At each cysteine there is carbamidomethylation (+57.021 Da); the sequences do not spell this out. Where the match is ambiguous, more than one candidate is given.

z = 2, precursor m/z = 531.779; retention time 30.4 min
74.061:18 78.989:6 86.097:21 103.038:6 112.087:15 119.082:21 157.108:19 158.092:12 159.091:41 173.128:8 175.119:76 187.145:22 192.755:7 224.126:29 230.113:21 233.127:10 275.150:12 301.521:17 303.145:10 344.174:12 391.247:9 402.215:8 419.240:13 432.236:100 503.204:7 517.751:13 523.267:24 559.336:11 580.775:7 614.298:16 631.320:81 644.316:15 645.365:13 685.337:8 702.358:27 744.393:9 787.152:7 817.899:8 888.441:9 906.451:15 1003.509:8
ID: RYVPDAWR, probability 99%
Modifications: none; Formula: C49H71N15O12; Backbone bonds with an ion: 5 of 7; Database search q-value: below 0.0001; Neutral mass: 1061.543 Da
Assignments:
112.087  imm R-NH3
157.108  y1-H2O
158.092  y1-NH3
159.091  imm W
175.119  y1
303.145  b2-NH3
344.174  y2-NH3
391.247  a3
402.215  b3-NH3
419.240  b3
432.236  y3
523.267  precursor-NH3++
614.298  b5-NH3
631.320  b5
644.316  y5
685.337  b6-NH3
702.358  b6
888.441  b7
906.451  y7

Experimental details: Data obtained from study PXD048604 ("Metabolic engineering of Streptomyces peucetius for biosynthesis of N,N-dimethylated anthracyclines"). The sample is from Streptomyces peucetius subsp. caesius. Proteolysis was carried out with trypsin. The instrument was Q Exactive HF, and the fragmentation method was HCD.